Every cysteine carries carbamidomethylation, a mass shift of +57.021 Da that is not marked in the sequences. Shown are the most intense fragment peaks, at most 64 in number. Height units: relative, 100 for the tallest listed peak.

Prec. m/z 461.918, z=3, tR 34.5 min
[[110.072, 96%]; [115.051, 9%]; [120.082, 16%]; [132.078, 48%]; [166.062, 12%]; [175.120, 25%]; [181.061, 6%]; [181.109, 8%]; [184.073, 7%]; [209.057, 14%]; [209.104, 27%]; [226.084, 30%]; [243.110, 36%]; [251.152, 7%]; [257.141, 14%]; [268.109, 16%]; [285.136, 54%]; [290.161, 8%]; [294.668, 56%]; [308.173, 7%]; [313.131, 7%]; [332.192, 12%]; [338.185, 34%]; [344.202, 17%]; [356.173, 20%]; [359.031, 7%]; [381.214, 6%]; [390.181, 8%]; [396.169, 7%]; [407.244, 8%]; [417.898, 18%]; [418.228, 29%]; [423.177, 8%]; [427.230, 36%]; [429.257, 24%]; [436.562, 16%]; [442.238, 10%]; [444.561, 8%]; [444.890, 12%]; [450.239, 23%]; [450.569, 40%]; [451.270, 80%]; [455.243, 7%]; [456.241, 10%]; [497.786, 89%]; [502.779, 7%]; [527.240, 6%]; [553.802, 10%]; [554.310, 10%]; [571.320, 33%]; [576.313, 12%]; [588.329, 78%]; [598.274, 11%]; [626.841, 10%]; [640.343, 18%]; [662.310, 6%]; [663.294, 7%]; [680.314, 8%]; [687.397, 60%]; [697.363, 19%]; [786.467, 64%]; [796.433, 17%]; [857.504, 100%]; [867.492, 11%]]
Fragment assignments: 175.120 y1; 338.185 y2; 451.270 y3; 588.329 y4; 294.668 y4²⁺; 687.397 y5; 344.202 y5²⁺; 786.467 y6; 857.504 y7; 429.257 y7²⁺; 497.786 y8²⁺; 332.192 y8³⁺; 571.320 y9²⁺; 381.214 y9³⁺; 243.110 b2; 390.181 b3; 527.240 b4; 598.274 b5; 626.841 y10-NH3²⁺; 226.084 b2-NH3; 680.314 b6-NH3; 456.241 precursor-NH3³⁺; 181.109 internal HA-CO; 209.104 internal HA; 251.152 internal HL; 257.141 internal FH-CO; 285.136 internal FH; 308.173 internal HAV; 356.173 internal FHA; 407.244 internal HAVV; 455.243 internal FHAV; 110.072 Imm-H; 120.082 Imm-F
Potential peptides:
- NQFHAVVHLYR (very high)
Modifications: none; Elemental formula: C64H94N20O15; Taxon: Homo sapiens; Precursor neutral mass: 1382.732 Da; Residues the ladder does not order: N1-Q2

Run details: The analysed material came from Homo sapiens. Digestion enzyme: trypsin. Fragment ions were generated by HCD.